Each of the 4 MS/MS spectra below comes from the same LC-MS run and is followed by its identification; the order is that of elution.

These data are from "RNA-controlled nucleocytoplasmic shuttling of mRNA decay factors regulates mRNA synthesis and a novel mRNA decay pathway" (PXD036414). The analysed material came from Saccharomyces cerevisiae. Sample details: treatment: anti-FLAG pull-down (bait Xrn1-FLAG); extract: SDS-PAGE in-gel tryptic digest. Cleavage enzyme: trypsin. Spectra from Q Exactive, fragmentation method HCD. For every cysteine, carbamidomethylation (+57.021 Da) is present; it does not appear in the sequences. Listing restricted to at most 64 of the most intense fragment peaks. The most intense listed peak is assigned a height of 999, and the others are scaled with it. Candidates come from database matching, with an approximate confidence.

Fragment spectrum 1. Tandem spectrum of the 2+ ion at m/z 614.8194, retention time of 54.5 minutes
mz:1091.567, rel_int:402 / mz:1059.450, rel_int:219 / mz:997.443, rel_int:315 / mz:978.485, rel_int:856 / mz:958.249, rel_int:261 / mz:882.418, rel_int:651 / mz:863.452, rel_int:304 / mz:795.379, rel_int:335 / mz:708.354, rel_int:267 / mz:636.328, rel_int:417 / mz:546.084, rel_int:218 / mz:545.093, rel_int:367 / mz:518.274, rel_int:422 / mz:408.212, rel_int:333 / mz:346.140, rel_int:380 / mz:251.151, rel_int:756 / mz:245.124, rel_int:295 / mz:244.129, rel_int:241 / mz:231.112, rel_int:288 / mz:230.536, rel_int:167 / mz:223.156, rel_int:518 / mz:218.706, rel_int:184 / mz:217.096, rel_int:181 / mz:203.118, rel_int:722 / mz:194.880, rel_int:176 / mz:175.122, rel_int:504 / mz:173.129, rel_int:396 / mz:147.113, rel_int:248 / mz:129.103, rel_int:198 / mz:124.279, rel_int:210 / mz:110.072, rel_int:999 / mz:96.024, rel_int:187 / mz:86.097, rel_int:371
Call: HLDNIGTTTTR
P(correct): 90%
Modifications: none
Molecular formula: C50H85N17O19
Theoretical neutral mass: 1227.6208 Da
Precursor error: +2.8 ppm
Share of listed intensity explained: 41%
Protein's organism: Saccharomyces cerevisiae
Peaks accounted for:
mz:1091.567, rel_int:402, annotation:y10 / mz:1059.450, rel_int:219, annotation:? / mz:997.443, rel_int:315, annotation:? / mz:978.485, rel_int:856, annotation:y9 / mz:958.249, rel_int:261, annotation:? / mz:882.418, rel_int:651, annotation:? / mz:863.452, rel_int:304, annotation:y8 / mz:795.379, rel_int:335, annotation:? / mz:708.354, rel_int:267, annotation:? / mz:636.328, rel_int:417, annotation:y6 / mz:546.084, rel_int:218, annotation:? / mz:545.093, rel_int:367, annotation:? / mz:518.274, rel_int:422, annotation:? / mz:408.212, rel_int:333, annotation:? / mz:346.140, rel_int:380, annotation:? / mz:251.151, rel_int:756, annotation:b2 / mz:245.124, rel_int:295, annotation:? / mz:244.129, rel_int:241, annotation:? / mz:231.112, rel_int:288, annotation:? / mz:230.536, rel_int:167, annotation:? / mz:223.156, rel_int:518, annotation:a2 / mz:218.706, rel_int:184, annotation:? / mz:217.096, rel_int:181, annotation:? / mz:203.118, rel_int:722, annotation:? / mz:194.880, rel_int:176, annotation:? / mz:175.122, rel_int:504, annotation:y1 / mz:173.129, rel_int:396, annotation:? / mz:147.113, rel_int:248, annotation:? / mz:129.103, rel_int:198, annotation:? / mz:124.279, rel_int:210, annotation:? / mz:110.072, rel_int:999, annotation:immonium H / mz:96.024, rel_int:187, annotation:? / mz:86.097, rel_int:371, annotation:immonium L/I

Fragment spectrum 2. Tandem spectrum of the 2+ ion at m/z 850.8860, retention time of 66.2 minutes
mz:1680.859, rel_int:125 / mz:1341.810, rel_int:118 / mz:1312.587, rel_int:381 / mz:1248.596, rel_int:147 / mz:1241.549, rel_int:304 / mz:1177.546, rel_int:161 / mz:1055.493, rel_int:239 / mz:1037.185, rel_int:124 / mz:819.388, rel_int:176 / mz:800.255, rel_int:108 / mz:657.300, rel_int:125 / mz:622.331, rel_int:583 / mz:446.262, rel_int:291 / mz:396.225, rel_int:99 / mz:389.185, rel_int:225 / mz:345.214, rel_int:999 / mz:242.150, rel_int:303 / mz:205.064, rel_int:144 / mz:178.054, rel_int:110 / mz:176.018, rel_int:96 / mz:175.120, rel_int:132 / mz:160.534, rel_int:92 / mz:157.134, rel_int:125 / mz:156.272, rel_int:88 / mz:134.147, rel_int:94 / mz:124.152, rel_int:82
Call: ALGM[+15.9949]AGESNM[+15.9949]NFTPTK
P(correct): 90%
Modifications: oxidation on M4 and oxidation on M10
Molecular formula: C70H113N19O26S2
Theoretical neutral mass: 1699.7546 Da
Precursor error: +1.7 ppm
Share of listed intensity explained: 62%
Protein's organism: Saccharomyces cerevisiae
Peaks accounted for:
mz:1680.859, rel_int:125, annotation:? / mz:1341.810, rel_int:118, annotation:? / mz:1312.587, rel_int:381, annotation:y12 / mz:1248.596, rel_int:147, annotation:y12-CH4SO / mz:1241.549, rel_int:304, annotation:y11 / mz:1177.546, rel_int:161, annotation:y11-CH4SO / mz:1055.493, rel_int:239, annotation:y9 / mz:1037.185, rel_int:124, annotation:? / mz:819.388, rel_int:176, annotation:? / mz:800.255, rel_int:108, annotation:? / mz:657.300, rel_int:125, annotation:? / mz:622.331, rel_int:583, annotation:? / mz:446.262, rel_int:291, annotation:y4 / mz:396.225, rel_int:99, annotation:b5-CH4SO / mz:389.185, rel_int:225, annotation:b4 / mz:345.214, rel_int:999, annotation:y3 / mz:242.150, rel_int:303, annotation:b3 / mz:205.064, rel_int:144, annotation:internal-GM[+15.9949] / mz:178.054, rel_int:110, annotation:? / mz:176.018, rel_int:96, annotation:? / mz:175.120, rel_int:132, annotation:? / mz:160.534, rel_int:92, annotation:? / mz:157.134, rel_int:125, annotation:a2 / mz:156.272, rel_int:88, annotation:? / mz:134.147, rel_int:94, annotation:? / mz:124.152, rel_int:82, annotation:?

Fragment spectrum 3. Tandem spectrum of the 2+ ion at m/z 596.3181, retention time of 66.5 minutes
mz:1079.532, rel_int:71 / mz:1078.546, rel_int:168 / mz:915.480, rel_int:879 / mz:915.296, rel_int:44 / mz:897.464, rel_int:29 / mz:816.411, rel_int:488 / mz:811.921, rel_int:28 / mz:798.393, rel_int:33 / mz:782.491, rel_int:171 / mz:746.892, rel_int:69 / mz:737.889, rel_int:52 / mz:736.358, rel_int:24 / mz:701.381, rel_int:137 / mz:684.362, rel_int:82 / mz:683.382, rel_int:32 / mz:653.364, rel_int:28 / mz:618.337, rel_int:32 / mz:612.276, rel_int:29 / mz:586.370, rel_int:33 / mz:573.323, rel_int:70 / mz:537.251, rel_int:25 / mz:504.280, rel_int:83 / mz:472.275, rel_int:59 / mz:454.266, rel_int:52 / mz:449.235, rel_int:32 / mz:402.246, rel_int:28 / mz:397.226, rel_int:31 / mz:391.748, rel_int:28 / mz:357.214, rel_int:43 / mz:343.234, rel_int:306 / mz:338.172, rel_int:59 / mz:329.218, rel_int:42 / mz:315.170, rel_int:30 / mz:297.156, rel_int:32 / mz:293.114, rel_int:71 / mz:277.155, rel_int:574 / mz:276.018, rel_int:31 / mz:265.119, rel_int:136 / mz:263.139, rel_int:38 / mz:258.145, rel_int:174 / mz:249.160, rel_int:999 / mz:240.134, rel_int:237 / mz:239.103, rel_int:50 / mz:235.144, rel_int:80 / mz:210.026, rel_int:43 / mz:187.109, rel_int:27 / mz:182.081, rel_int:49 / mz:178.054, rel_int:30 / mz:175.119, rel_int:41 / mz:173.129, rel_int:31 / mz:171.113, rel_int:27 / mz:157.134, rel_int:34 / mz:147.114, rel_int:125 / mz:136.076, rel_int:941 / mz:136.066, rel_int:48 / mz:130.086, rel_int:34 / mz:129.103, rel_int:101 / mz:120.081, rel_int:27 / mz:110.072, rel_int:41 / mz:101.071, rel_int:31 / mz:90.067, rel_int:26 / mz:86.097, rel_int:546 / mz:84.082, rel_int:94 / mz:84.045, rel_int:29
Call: LYVDQTEPVK
P(correct): 99%
Modifications: none
Molecular formula: C54H86N12O18
Theoretical neutral mass: 1190.6183 Da
Precursor error: +2.8 ppm
Share of listed intensity explained: 74%
Protein's organism: Saccharomyces cerevisiae
Peaks accounted for:
mz:1079.532, rel_int:71, annotation:? / mz:1078.546, rel_int:168, annotation:y9 / mz:915.480, rel_int:879, annotation:y8 / mz:915.296, rel_int:44, annotation:? / mz:897.464, rel_int:29, annotation:y8-H2O / mz:816.411, rel_int:488, annotation:y7 / mz:811.921, rel_int:28, annotation:? / mz:798.393, rel_int:33, annotation:y7-H2O / mz:782.491, rel_int:171, annotation:? / mz:746.892, rel_int:69, annotation:? / mz:737.889, rel_int:52, annotation:? / mz:736.358, rel_int:24, annotation:? / mz:701.381, rel_int:137, annotation:y6 / mz:684.362, rel_int:82, annotation:y6-NH3 / mz:683.382, rel_int:32, annotation:y6-H2O / mz:653.364, rel_int:28, annotation:? / mz:618.337, rel_int:32, annotation:? / mz:612.276, rel_int:29, annotation:? / mz:586.370, rel_int:33, annotation:? / mz:573.323, rel_int:70, annotation:y5 / mz:537.251, rel_int:25, annotation:? / mz:504.280, rel_int:83, annotation:? / mz:472.275, rel_int:59, annotation:y4 / mz:454.266, rel_int:52, annotation:y4-H2O / mz:449.235, rel_int:32, annotation:y8-H2O++ / mz:402.246, rel_int:28, annotation:? / mz:397.226, rel_int:31, annotation:? / mz:391.748, rel_int:28, annotation:? / mz:357.214, rel_int:43, annotation:? / mz:343.234, rel_int:306, annotation:y3 / mz:338.172, rel_int:59, annotation:? / mz:329.218, rel_int:42, annotation:? / mz:315.170, rel_int:30, annotation:? / mz:297.156, rel_int:32, annotation:? / mz:293.114, rel_int:71, annotation:? / mz:277.155, rel_int:574, annotation:b2 / mz:276.018, rel_int:31, annotation:? / mz:265.119, rel_int:136, annotation:? / mz:263.139, rel_int:38, annotation:internal-YV / mz:258.145, rel_int:174, annotation:? / mz:249.160, rel_int:999, annotation:a2 / mz:240.134, rel_int:237, annotation:? / mz:239.103, rel_int:50, annotation:? / mz:235.144, rel_int:80, annotation:internal-YV-CO / mz:210.026, rel_int:43, annotation:? / mz:187.109, rel_int:27, annotation:? / mz:182.081, rel_int:49, annotation:? / mz:178.054, rel_int:30, annotation:? / mz:175.119, rel_int:41, annotation:? / mz:173.129, rel_int:31, annotation:? / mz:171.113, rel_int:27, annotation:? / mz:157.134, rel_int:34, annotation:? / mz:147.114, rel_int:125, annotation:y1 / mz:136.076, rel_int:941, annotation:immonium Y / mz:136.066, rel_int:48, annotation:? / mz:130.086, rel_int:34, annotation:y1-NH3 / mz:129.103, rel_int:101, annotation:y1-H2O / mz:120.081, rel_int:27, annotation:? / mz:110.072, rel_int:41, annotation:? / mz:101.071, rel_int:31, annotation:immonium Q / mz:90.067, rel_int:26, annotation:? / mz:86.097, rel_int:546, annotation:immonium L/I / mz:84.082, rel_int:94, annotation:immonium K-NH3 / mz:84.045, rel_int:29, annotation:immonium E-H2O

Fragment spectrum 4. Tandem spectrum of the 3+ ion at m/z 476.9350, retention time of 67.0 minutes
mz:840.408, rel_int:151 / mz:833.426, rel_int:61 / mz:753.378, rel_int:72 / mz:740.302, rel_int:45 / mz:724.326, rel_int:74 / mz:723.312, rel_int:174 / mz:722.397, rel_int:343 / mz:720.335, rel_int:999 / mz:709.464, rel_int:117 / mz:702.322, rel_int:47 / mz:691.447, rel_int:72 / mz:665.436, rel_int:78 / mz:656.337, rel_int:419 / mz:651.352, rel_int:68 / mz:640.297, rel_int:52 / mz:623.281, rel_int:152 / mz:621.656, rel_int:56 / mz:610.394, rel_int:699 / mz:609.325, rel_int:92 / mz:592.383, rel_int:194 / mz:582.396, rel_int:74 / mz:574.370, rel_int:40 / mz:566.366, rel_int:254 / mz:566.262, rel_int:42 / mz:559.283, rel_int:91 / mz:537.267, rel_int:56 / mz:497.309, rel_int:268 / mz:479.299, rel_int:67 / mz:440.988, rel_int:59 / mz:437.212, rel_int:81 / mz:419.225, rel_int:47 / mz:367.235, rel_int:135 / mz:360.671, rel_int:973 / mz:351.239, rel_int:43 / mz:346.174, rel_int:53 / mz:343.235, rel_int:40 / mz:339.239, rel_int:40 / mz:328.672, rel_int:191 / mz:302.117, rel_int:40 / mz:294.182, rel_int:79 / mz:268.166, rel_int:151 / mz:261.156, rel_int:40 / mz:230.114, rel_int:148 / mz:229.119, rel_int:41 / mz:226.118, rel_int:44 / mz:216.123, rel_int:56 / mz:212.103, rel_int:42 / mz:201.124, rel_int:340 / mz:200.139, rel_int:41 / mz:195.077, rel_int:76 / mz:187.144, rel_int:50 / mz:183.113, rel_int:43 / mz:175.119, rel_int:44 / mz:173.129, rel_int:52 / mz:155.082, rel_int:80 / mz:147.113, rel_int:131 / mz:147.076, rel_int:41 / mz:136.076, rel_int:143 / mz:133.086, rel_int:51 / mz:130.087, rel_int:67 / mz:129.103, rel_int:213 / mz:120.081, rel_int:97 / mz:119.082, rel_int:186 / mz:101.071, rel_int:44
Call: KTIPGLVPGM[+15.9949]SANK
P(correct): 99%
Modifications: oxidation on M10
Molecular formula: C62H109N17O19S
Theoretical neutral mass: 1427.7806 Da
Precursor error: +1.8 ppm
Share of listed intensity explained: 60%
Protein's organism: Saccharomyces cerevisiae
Peaks accounted for:
mz:840.408, rel_int:151, annotation:? / mz:833.426, rel_int:61, annotation:? / mz:753.378, rel_int:72, annotation:? / mz:740.302, rel_int:45, annotation:? / mz:724.326, rel_int:74, annotation:? / mz:723.312, rel_int:174, annotation:? / mz:722.397, rel_int:343, annotation:? / mz:720.335, rel_int:999, annotation:y7 / mz:709.464, rel_int:117, annotation:b7 / mz:702.322, rel_int:47, annotation:y7-H2O / mz:691.447, rel_int:72, annotation:b7-H2O / mz:665.436, rel_int:78, annotation:? / mz:656.337, rel_int:419, annotation:y7-CH4SO / mz:651.352, rel_int:68, annotation:? / mz:640.297, rel_int:52, annotation:? / mz:623.281, rel_int:152, annotation:y6 / mz:621.656, rel_int:56, annotation:? / mz:610.394, rel_int:699, annotation:b6 / mz:609.325, rel_int:92, annotation:? / mz:592.383, rel_int:194, annotation:b6-H2O / mz:582.396, rel_int:74, annotation:a6 / mz:574.370, rel_int:40, annotation:? / mz:566.366, rel_int:254, annotation:? / mz:566.262, rel_int:42, annotation:y5 / mz:559.283, rel_int:91, annotation:y6-CH4SO / mz:537.267, rel_int:56, annotation:? / mz:497.309, rel_int:268, annotation:b5 / mz:479.299, rel_int:67, annotation:b5-H2O / mz:440.988, rel_int:59, annotation:? / mz:437.212, rel_int:81, annotation:? / mz:419.225, rel_int:47, annotation:y4 / mz:367.235, rel_int:135, annotation:internal-PGLV / mz:360.671, rel_int:973, annotation:y7++ / mz:351.239, rel_int:43, annotation:? / mz:346.174, rel_int:53, annotation:? / mz:343.235, rel_int:40, annotation:b3 / mz:339.239, rel_int:40, annotation:? / mz:328.672, rel_int:191, annotation:y7-CH4SO++ / mz:302.117, rel_int:40, annotation:internal-PGM[+15.9949] / mz:294.182, rel_int:79, annotation:? / mz:268.166, rel_int:151, annotation:internal-IPG / mz:261.156, rel_int:40, annotation:y2 / mz:230.114, rel_int:148, annotation:? / mz:229.119, rel_int:41, annotation:? / mz:226.118, rel_int:44, annotation:? / mz:216.123, rel_int:56, annotation:? / mz:212.103, rel_int:42, annotation:? / mz:201.124, rel_int:340, annotation:? / mz:200.139, rel_int:41, annotation:? / mz:195.077, rel_int:76, annotation:? / mz:187.144, rel_int:50, annotation:? / mz:183.113, rel_int:43, annotation:? / mz:175.119, rel_int:44, annotation:? / mz:173.129, rel_int:52, annotation:? / mz:155.082, rel_int:80, annotation:internal-PG / mz:147.113, rel_int:131, annotation:y1 / mz:147.076, rel_int:41, annotation:? / mz:136.076, rel_int:143, annotation:? / mz:133.086, rel_int:51, annotation:? / mz:130.087, rel_int:67, annotation:y1-NH3 / mz:129.103, rel_int:213, annotation:y1-H2O / mz:120.081, rel_int:97, annotation:? / mz:119.082, rel_int:186, annotation:? / mz:101.071, rel_int:44, annotation:?